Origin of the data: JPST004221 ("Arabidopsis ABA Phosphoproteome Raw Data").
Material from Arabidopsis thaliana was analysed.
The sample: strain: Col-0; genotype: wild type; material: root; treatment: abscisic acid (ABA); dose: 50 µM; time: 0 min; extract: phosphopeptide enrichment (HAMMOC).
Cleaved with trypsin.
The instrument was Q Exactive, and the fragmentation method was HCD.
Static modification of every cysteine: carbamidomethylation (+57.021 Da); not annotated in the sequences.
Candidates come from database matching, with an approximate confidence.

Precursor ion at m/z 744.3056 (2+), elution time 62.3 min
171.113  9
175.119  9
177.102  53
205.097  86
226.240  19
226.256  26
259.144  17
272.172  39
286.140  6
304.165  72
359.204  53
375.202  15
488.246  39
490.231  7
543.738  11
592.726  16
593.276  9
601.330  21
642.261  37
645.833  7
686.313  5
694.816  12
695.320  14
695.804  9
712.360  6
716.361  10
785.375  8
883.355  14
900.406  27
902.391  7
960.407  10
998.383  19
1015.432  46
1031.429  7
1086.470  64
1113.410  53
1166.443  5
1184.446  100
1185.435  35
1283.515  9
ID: GFVADDS[Phospho]DIESPR [99%]
PTMs: phosphorylation on S7; Chemical formula: C59H91N16O27P; Precursor mass error: -0.7 ppm; Stretches of unproven order: G1-F2
Peak identities:
internal-VA	171.113
y1+	175.119
a2+	177.102
b2+	205.097
y2+	272.172
internal-VAD	286.140
b3+	304.165
y3+	359.204
b4+	375.202
y4+	488.246
b5+	490.231
y10-H3PO4++	543.738
y10++	592.726
y11-H3PO4++	593.276
y5+	601.330
y11++	642.261
precursor-H3PO4++	695.320
y6+	716.361
y7-H3PO4+	785.375
y7+	883.355
y8-H3PO4+	900.406
b9-H3PO4+	902.391
y8+	998.383
y9-H3PO4+	1015.432
b10-H3PO4+	1031.429
y10-H3PO4+	1086.470
y9+	1113.410
y10-H2O+	1166.443
y10+	1184.446
y11+	1283.515